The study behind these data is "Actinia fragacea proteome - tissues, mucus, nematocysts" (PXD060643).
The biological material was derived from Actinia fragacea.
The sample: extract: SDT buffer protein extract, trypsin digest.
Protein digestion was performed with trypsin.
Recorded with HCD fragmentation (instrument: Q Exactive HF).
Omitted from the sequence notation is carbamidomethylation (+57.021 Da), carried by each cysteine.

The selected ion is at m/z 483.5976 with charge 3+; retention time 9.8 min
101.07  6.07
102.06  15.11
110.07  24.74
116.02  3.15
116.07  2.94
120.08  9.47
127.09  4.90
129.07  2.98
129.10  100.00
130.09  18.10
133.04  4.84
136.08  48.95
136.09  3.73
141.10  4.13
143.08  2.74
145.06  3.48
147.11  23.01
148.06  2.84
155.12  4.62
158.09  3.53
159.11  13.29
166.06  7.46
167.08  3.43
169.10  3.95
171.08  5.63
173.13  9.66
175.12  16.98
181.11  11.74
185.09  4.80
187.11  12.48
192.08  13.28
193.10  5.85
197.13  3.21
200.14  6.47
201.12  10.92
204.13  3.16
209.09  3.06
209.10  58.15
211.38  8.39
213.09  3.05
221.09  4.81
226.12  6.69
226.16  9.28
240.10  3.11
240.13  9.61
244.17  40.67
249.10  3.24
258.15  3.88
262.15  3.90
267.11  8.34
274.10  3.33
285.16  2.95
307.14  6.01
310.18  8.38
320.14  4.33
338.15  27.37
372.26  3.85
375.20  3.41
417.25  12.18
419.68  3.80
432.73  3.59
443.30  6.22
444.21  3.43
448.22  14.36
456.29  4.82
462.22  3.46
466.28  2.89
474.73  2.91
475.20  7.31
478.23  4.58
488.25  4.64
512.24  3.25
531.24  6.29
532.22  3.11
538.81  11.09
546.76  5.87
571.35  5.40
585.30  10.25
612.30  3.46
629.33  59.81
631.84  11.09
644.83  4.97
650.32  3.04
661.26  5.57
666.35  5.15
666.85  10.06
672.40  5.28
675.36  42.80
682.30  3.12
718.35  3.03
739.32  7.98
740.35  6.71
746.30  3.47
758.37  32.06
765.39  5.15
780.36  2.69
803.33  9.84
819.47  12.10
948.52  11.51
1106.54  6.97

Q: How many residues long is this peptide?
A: 13 residues in total.

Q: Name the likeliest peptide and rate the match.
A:
1. VSGEKEFTQAKPK: 99%

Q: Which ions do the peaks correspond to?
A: 101.07: imm(Q) | 102.06: imm(E) | 120.08: imm(F) | 129.10: y1-H2O | 130.09: y1-NH3 | 147.11: y1 | 159.11: a2 | 169.10: b2-H2O | 187.11: b2 | 226.12: b3-H2O | 226.16: y2-H2O | 244.17: y2 | 274.10: int. SGE | 307.14: b6-NH3²⁺ | 372.26: y3 | 443.30: y4 | 444.21: int. GEKE | 448.22: int. FTQA | 538.81: y9²⁺ | 571.35: y5 | 612.30: b6-H2O | 631.84: y11²⁺ | 666.35: y12-H2O²⁺ | 666.85: y12-NH3²⁺ | 672.40: y6 | 675.36: y12²⁺ | 819.47: y7 | 948.52: y8